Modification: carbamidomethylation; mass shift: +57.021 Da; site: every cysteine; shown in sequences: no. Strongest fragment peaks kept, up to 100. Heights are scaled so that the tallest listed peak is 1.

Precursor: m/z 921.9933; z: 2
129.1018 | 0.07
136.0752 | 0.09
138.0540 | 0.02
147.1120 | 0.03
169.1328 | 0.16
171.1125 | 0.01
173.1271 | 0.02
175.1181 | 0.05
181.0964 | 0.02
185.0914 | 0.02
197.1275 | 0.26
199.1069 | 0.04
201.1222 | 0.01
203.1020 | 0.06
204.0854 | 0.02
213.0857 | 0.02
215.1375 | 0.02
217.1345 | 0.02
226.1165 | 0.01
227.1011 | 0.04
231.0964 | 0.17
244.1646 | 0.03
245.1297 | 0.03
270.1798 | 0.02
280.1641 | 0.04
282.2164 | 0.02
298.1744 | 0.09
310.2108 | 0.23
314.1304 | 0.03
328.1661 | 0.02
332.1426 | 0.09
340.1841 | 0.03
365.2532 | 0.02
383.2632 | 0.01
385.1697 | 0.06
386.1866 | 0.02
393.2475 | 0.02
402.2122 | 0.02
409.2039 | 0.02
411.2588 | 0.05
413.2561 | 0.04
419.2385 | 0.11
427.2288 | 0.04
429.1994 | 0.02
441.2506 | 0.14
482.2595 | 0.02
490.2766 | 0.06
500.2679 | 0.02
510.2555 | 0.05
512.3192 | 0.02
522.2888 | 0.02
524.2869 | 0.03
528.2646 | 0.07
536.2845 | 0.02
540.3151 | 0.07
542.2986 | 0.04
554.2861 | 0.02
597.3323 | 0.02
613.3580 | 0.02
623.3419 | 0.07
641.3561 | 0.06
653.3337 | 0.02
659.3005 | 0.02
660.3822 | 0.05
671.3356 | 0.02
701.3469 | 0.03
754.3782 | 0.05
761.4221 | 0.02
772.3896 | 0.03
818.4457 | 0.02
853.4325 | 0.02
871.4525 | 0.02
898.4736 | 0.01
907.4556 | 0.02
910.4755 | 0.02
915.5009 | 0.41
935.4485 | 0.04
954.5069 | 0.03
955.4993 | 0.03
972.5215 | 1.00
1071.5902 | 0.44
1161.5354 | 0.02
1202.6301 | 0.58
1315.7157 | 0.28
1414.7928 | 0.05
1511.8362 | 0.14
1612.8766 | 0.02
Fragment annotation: [(175.1181, "y1"), (419.2385, "y3"), (490.2766, "y4"), (660.3822, "y6"), (761.4221, "y7"), (818.4457, "y8"), (915.5009, "y9"), (972.5215, "y10"), (1071.5902, "y11"), (1202.6301, "y12"), (1315.7157, "y13"), (1414.7928, "y14"), (1511.8362, "y15"), (1612.8766, "y16"), (231.0964, "b2"), (332.1426, "b3"), (429.1994, "b4"), (528.2646, "b5"), (641.3561, "b6"), (772.3896, "b7"), (871.4525, "b8"), (402.2122, "y3-NH3"), (898.4736, "y9-NH3"), (954.5069, "y10-H2O"), (955.4993, "y10-NH3"), (213.0857, "b2-H2O"), (314.1304, "b3-H2O"), (510.2555, "b5-H2O"), (623.3419, "b6-H2O"), (754.3782, "b7-H2O"), (853.4325, "b8-H2O"), (910.4755, "b9-H2O"), (203.1020, "a2"), (500.2679, "a5"), (169.1328, "internal-PV-CO"), (171.1125, "internal-GL"), (181.0964, "internal-TP-H2O"), (197.1275, "internal-PV"), (199.1069, "internal-TP"), (217.1345, "internal-IM-CO"), (245.1297, "internal-IM"), (280.1641, "internal-TPV-H2O"), (298.1744, "internal-TPV"), (310.2108, "internal-PVI"), (411.2588, "internal-TPVI"), (441.2506, "internal-PVIM"), (540.3151, "internal-PVIMV")]
Putative IDs:
1) TETPVIMVGPGTGLAPFR 0.99
Share of listed intensity explained: 84% | Residues the ladder does not order: T1-E2, G13-L14, P16-F17

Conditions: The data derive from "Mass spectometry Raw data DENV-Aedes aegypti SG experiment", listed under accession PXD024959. Organisms in this study: Aedes aegypti and Dengue virus. The digestion used trypsin.